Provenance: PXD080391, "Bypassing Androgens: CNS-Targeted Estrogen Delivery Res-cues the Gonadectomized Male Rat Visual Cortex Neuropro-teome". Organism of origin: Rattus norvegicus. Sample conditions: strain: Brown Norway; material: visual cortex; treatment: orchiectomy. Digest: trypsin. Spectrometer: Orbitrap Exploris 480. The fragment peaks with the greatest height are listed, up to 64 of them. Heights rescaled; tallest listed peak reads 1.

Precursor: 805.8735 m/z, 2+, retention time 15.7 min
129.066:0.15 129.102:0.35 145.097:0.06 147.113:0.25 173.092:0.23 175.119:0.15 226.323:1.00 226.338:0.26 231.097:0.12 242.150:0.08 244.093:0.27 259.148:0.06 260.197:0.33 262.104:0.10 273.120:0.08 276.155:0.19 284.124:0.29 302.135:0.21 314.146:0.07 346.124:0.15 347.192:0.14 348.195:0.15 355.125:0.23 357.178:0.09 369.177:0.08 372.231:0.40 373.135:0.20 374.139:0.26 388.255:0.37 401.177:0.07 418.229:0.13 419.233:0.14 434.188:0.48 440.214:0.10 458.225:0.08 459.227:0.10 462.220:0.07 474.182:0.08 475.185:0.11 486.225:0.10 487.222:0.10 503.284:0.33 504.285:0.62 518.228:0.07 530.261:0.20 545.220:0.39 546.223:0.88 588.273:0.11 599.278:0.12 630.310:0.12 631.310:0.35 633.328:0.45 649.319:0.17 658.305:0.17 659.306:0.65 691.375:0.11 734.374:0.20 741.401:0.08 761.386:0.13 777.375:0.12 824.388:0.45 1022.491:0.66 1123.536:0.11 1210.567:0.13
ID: GAAGGSSTPTPQHGEEK
Estimated probability: 99%
Lower-ranked matches: none
Intensity explained: 19%; Bonds covered: 10 of 16; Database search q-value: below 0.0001; Neutral mass: 1609.732 Da; Residues whose order the peaks leave open: G1-A2, A3-G5, P9-T10, P11-Q12, G14-E15
Explained peaks: 147.113 -> y(1) +K, 276.155 -> y(2) +E, 462.220 -> y(4) +GE, 599.278 -> y(5) +H, 824.388 -> y(7) +PQ, 1022.491 -> y(9) +PT, 1123.536 -> y(10) +T, 1210.567 -> y(11) +S, 129.066 -> b(2) +GA, 314.146 -> b(5) +AGG, 401.177 -> b(6) +S, 129.102 -> y(1)-18, 273.120 -> int AGGS